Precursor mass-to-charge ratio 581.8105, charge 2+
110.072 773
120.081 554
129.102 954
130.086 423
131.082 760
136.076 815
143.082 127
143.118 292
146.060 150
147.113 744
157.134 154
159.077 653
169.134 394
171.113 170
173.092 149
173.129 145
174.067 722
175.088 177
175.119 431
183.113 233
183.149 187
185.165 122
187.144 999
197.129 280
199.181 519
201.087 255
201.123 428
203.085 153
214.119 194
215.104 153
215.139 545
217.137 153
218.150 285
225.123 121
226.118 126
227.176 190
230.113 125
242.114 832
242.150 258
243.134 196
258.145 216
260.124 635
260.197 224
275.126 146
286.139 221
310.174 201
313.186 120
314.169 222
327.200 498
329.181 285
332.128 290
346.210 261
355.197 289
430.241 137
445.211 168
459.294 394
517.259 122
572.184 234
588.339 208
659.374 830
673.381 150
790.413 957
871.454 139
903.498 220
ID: SATLMAELQAK
Estimated confidence: almost certain, 99%
Next best: none
Modifications: none
Molecular formula: C49H87N13O17S
Calculated mass: 1161.6064 Da
Explained intensity: 44%
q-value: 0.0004
Measured neutral mass: 1161.606 Da
Order not fixed by the main ion series: S1-A2
Peak labels: {"129.102": "y1-H2O", "130.086": "y1-NH3", "131.082": "a2", "147.113": "y1", "159.077": "b2", "201.123": "y2-NH3", "218.150": "y2", "242.114": "b3-H2O", "260.124": "b3", "313.186": "internal LQA", "329.181": "y3-NH3", "332.128": "internal MAE", "346.210": "y3", "355.197": "b4-H2O", "445.211": "internal LMAE", "459.294": "y4", "588.339": "y5", "659.374": "y6", "790.413": "y7", "903.498": "y8"}

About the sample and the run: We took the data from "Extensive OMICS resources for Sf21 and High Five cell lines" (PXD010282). Organisms in this study: Spodoptera frugiperda and Trichoplusia ni. Sample conditions: strain: Sf21; material: cells; extract: tryptic peptides, high pH reversed-phase prefractionated; method: MaxQuant Andromeda peak list, HCD FTMS. Proteolysis: trypsin. The peak lists were processed by MaxQuant, which moves fragments of known charge to their 1+ m/z.